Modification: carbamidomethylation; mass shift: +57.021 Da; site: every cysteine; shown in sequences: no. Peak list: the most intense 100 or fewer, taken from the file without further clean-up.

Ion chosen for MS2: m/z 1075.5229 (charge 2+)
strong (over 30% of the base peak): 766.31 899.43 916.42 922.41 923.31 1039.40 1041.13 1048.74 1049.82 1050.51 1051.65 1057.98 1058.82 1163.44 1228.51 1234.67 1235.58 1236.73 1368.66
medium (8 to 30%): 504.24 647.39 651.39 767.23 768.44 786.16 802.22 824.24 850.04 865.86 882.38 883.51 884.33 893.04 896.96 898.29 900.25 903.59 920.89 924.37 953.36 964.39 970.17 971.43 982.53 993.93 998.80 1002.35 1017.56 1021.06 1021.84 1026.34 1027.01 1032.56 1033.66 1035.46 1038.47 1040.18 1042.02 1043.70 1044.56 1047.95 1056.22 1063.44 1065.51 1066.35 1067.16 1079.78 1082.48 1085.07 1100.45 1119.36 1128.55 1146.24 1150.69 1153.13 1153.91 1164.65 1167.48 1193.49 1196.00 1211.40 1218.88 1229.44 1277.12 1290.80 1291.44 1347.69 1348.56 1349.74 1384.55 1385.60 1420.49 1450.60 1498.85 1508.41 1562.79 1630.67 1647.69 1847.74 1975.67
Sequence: TNENENTIALQGVDFSIER - secure, 99%
Chemical formula: C90H144N26O35 | Error: +1.2 ppm | Matched intensity: 39% | Bonds covered: 10 of 18 | Residues whose order the peaks leave open: T1-E3, N4-E5, N6-T7, G12-V13, S16-R19
Peak labels: 504.24 = y4+ | 651.39 = y5+ | 766.31 = y6+ | 767.23 = y6+ M+1 | 786.16 = b7-NH3+ | 898.29 = b8-H2O+ | 903.59 = y16++ | 916.42 = b8+ | 922.41 = y8+ | 923.31 = y8+ M+1 | 1050.51 = y9+ | 1051.65 = y9+ M+1 | 1066.35 = parent-H2O++ | 1082.48 = b10-H2O+ | 1100.45 = b10+ | 1163.44 = y10+ | 1228.51 = b11+ | 1229.44 = b11+ M+1 | 1234.67 = y11+ | 1235.58 = y11+ M+1 | 1347.69 = y12+ | 1348.56 = y12+ M+1 | 1384.55 = b13+ | 1385.60 = b13+ M+1 | 1562.79 = y14+

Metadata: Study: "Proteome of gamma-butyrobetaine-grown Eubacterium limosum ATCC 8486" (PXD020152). Taxonomy: Eubacterium limosum. Sample conditions: strain: ATCC 8486; genome: CP019962.1; material: cells; treatment: gamma-butyrobetaine as growth substrate; dose: 50 mM; medium: defined anaerobic low salt medium. Proteolytic enzyme: trypsin. Tandem mass spectra were obtained on Orbitrap Fusion. Fragment masses are of low resolution, good to about 0.5 m/z.